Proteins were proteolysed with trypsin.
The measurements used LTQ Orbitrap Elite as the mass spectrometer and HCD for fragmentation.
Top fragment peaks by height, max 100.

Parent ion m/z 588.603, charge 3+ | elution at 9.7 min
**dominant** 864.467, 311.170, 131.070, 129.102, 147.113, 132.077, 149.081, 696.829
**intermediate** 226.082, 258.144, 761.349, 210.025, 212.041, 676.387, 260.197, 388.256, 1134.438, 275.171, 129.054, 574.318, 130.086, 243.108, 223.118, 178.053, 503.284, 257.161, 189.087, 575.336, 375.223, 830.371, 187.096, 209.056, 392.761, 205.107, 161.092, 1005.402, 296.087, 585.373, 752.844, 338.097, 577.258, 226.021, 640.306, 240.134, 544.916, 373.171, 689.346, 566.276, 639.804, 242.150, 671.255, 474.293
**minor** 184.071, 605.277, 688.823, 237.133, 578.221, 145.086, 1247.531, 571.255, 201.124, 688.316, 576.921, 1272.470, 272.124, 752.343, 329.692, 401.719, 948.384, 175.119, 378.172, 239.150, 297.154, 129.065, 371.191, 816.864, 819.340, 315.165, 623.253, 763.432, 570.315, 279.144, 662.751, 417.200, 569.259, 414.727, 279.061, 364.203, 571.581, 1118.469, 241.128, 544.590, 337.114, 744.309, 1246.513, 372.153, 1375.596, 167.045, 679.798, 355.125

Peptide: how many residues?
Residue count: 15.

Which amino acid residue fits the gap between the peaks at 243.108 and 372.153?
The gap amounts to 129.045; the matching residue is glutamate (E) at residue mass 129.043.

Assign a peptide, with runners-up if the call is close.
NQENFRDGNDADIQK
Match confidence: 0.99

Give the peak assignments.
129.102 is y(1)-H2O, 130.086 is y(1)-NH3, 147.113 is y(1), 226.082 is b(2)-NH3, 243.108 is b(2), 257.161 is y(2)-H2O, 258.144 is y(2)-NH3, 275.171 is y(2), 355.125 is b(3)-NH3, 372.153 is b(3), 388.256 is y(3), 503.284 is y(4), 566.276 is y(10)++, 574.318 is y(5), 639.804 is y(11)++, 640.306 is y(11)++ isotope, 688.316 is y(12)-NH3++, 688.823 is y(12)-NH3++ isotope, 689.346 is y(6), 696.829 is y(12)++, 752.343 is y(13)-H2O++, 752.844 is y(13)-NH3++, 761.349 is y(13)++, 816.864 is y(14)-NH3++

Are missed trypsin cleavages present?
1, C-terminal to R6.